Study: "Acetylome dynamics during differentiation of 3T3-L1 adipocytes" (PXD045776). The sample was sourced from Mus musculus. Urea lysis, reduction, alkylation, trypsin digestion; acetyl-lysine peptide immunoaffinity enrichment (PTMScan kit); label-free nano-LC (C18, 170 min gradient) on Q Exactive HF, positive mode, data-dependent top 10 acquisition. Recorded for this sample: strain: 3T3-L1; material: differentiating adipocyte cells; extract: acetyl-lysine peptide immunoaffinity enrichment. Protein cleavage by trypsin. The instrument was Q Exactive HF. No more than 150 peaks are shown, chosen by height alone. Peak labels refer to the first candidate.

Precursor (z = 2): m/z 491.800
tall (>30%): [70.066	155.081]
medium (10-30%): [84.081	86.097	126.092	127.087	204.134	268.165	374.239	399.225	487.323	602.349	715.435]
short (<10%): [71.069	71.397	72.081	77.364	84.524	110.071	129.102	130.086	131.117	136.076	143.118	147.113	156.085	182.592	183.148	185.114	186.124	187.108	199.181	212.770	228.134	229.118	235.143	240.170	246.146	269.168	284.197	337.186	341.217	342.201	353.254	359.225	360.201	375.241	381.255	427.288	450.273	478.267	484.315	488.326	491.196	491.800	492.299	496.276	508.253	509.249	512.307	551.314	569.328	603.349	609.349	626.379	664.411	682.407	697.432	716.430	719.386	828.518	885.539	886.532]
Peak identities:
y(1) +K 147.113
y(2) +G 204.134
y(3) +K[Acetyl] 374.239
y(4) +L 487.323
y(5) +D 602.349
y(6) +L 715.435
y(7) +L 828.518
y(8) +G 885.539
b(2) +PG 155.081
b(3) +L 268.165
b(5) +LD 496.276
y(1)-H2O 129.102
y(1)-NH3 130.086
y(2)-H2O 186.124
y(2)-NH3 187.108
b(5)-H2O 478.267
a(2) 127.087
a(3) 240.170
p 2+ 491.800
K[Acetyl]G internal 228.134
LD internal 229.118
LK[Acetyl] internal 284.197
LK[Acetyl]G internal 341.217
LLD internal 342.201
DLK[Acetyl] internal 399.225
LDLK[Acetyl] internal 512.307
Imm-P 70.066
Imm-K-NH3 84.081
Imm-L/I 86.097
Imm-K(ac)-NH3 126.092
Imm-K(ac) 143.118
Imm-P isotope 71.069
b(2) isotope 156.085
b(3) isotope 269.168
y(3) isotope 375.241
y(4) isotope 488.326
p 2+ isotope 492.299
y(5) isotope 603.349
Best candidate: PGLLDLK[Acetyl]GK
Confidence in the match: confident
Modified residues: acetylation on K7
Monoisotopic mass: 981.5859 Da
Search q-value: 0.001
Neutral mass: 981.585 Da
Order not fixed by the main ion series: none